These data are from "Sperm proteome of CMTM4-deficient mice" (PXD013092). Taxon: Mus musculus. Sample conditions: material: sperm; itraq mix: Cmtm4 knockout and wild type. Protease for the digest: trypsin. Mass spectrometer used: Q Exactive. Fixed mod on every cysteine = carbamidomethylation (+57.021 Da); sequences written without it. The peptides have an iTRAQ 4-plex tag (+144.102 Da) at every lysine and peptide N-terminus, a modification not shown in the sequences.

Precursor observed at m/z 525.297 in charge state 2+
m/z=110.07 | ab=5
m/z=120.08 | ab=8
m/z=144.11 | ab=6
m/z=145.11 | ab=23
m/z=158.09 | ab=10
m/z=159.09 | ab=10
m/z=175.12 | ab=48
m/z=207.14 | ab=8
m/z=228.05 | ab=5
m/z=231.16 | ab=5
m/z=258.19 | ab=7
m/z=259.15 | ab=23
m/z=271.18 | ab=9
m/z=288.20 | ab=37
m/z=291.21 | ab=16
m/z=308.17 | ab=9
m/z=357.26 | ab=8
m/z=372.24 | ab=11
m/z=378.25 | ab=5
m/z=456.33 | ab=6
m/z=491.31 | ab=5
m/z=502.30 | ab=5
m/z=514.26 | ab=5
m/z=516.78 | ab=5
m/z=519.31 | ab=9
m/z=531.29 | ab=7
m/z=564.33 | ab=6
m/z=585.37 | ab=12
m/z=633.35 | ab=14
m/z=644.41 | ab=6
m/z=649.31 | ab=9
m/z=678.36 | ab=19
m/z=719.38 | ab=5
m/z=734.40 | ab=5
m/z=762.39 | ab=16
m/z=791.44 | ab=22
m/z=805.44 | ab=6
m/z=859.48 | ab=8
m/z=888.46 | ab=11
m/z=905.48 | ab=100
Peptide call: NLFNELR
P(correct): 99%
Theoretical neutral mass: 1048.5787 Da
Intensity explained: 53%
Organism: Mus musculus
Precursor neutral mass: 1048.579 Da
Stretches of unproven order: none
Peak assignments: [(175.12, "y1"), (288.20, "y2"), (259.15, "b1"), (145.11, "cleaved tag"), (791.44, "y6"), (678.36, "y5"), (762.39, "b5"), (633.35, "b4"), (372.24, "b2"), (158.09, "y1-NH3"), (271.18, "y2-NH3"), (519.31, "b3"), (120.08, "F immonium"), (531.29, "y4"), (491.31, "a3"), (514.26, "y4-NH3"), (231.16, "a1"), (516.78, "precursor-NH3²⁺"), (734.40, "a5")]